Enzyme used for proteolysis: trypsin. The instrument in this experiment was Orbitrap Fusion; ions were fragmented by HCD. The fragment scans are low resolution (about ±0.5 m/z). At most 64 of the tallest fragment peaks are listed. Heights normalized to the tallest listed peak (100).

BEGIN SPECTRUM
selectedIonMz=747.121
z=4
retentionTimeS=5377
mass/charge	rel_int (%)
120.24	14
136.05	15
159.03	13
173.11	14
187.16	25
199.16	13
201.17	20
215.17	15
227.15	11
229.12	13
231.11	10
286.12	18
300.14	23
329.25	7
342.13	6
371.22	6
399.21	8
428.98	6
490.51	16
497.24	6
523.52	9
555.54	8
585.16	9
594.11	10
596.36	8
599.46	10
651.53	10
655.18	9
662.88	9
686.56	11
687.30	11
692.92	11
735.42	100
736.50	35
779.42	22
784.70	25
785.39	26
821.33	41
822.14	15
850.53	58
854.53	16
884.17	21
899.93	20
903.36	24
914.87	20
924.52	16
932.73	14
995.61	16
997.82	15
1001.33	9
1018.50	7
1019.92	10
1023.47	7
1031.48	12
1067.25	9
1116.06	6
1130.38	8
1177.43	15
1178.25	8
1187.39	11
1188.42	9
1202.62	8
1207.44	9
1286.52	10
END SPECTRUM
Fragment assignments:
* 686.56 = y6
* 735.42 = y13^2
* 785.39 = y14^2
* 850.53 = y15^2
* 899.93 = y16^2
* 497.24 = b4
* 371.22 = b6^2
* 854.53 = b7
* 1001.33 = b8
* 1187.39 = b10
* 1286.52 = b11
* 1207.44 = b21^2
* 286.12 = y2-NH3
* 342.13 = y3-H2O
* 399.21 = y4-H2O
* 995.61 = y9-H2O
* 120.24 = imm. F
* 1188.42 = b10 isotope
Matches:
  LHN(deam)MEDLFGEVMVPTEEVVEIRGGQR, probability 85%
Calculated mass: 2984.4372 Da
Explained intensity: 35%
Measured neutral mass: 2984.455 Da
Stretches of unproven order: L1-M4, E5-D6, G9-E10, P14-E20, R22-R26